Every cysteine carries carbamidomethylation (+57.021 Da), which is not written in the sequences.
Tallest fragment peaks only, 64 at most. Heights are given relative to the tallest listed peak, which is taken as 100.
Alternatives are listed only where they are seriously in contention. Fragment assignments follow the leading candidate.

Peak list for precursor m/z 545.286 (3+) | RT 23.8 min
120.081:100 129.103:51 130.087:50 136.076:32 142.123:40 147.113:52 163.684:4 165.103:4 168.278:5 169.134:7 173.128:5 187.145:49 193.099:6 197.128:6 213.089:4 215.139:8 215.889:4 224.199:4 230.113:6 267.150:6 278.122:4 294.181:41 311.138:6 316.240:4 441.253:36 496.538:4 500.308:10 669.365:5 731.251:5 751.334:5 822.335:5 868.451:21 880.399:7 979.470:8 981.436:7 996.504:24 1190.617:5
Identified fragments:
120.081 imm F
129.103 y1-H2O
130.087 y1-NH3
147.113 y1
187.145 a2
197.128 b2-H2O
215.139 b2
230.113 int(TQ)
294.181 y2
441.253 y3
669.365 y5
868.451 y7
979.470 y8-NH3
996.504 y8
1190.617 y10
Sequence: ITTQGHQAQEVFFK
Match confidence: very high
Monoisotopic mass: 1632.8260 Da
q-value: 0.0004
Protein match: Hsp90 chaperone protein kinase-targeting subunit (SMACR_01906, A0A8S8ZTC9)
Protein positions: 329-342
Organism: Sordaria macrospora
Measured neutral mass: 1632.836 Da
Order not fixed by the main ion series: I1-T2, T3-Q4, G5-H6, A8-Q9, E10-V11

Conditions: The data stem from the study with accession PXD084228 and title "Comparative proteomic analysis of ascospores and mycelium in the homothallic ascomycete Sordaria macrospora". Organism(s): Sordaria macrospora. Sample conditions: genotype: wild type; medium: SWG medium. The digesting enzyme was trypsin. Peptides were fragmented with HCD and the spectra were recorded on Q Exactive HF.